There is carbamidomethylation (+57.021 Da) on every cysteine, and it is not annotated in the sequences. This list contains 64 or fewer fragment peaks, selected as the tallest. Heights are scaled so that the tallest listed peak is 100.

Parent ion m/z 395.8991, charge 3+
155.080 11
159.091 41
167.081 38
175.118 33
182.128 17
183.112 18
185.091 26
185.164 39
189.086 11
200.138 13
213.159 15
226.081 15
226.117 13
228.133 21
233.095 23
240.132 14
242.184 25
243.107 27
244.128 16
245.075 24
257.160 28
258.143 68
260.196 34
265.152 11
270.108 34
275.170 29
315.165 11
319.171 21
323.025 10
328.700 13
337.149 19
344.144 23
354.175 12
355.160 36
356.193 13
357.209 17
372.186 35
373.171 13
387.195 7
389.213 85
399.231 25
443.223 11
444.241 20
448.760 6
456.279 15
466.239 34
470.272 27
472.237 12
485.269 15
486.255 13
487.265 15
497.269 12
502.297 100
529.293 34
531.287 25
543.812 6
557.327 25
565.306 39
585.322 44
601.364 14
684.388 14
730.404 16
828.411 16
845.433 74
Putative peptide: VLKDEVLNQK (prob. 60%); VLKDEVINQK (prob. 40%)
Marked peaks (best match):
- 275.17: y2
- 389.21: y3
- 502.30: y4
- 601.36: y5
- 730.40: y6
- 845.43: y7
- 487.27: y8++
- 543.81: y9++
- 213.16: b2
- 456.28: b4
- 585.32: b5
- 684.39: b6
- 257.16: y2-H2O
- 258.14: y2-NH3
- 372.19: y3-NH3
- 485.27: y4-NH3
- 828.41: y7-NH3
- 185.16: a2
- 557.33: a5
- 344.14: int(DEV)
- 355.16: int(KDE-H2O)
- 356.19: int(LNQ)
- 357.21: int(LKD)
- 373.17: int(KDE)
- 472.24: int(KDEV)
- 486.26: int(LKDE)

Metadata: The sample derives from Nitrospira marina Nb-295. Recorded for this sample: strain: Nb-295; material: cells. Digestion of the proteins employed trypsin. Recorded on Q Exactive.